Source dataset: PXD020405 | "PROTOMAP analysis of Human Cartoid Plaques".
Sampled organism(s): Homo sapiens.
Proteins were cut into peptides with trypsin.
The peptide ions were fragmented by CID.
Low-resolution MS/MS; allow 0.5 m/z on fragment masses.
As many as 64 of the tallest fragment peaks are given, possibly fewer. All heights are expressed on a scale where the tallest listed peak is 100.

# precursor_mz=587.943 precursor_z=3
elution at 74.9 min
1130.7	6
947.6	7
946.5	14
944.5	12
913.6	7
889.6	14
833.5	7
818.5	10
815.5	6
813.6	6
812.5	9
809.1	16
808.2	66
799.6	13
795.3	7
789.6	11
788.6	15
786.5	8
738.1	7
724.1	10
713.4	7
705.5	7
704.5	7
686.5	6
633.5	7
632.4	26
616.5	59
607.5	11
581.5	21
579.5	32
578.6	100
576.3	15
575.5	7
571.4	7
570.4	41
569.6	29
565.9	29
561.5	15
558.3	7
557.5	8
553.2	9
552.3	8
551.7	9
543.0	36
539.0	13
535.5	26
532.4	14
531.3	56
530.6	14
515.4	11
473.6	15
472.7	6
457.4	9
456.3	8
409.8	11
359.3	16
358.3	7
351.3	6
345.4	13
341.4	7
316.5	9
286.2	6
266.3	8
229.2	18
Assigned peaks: 531.3 y(4) | 266.3 y(4)++ | 632.4 y(5) | 818.5 y(6) | 409.8 y(6)++ | 539.0 y(8)++ | 686.5 b(6) | 815.5 b(7) | 944.5 b(8) | 472.7 b(8)++ | 565.9 b(9)++ | 616.5 b(10)++ | 808.2 b(13)++ | 607.5 b(10)-H2O++ | 799.6 b(13)-H2O++ | 557.5 b(5) or b(9)-NH3++ | 532.4 y(4) iso1 | 633.5 y(5) iso1
Best match: KGEELEEEWTPTE[+57.0215]K
How sure: 70%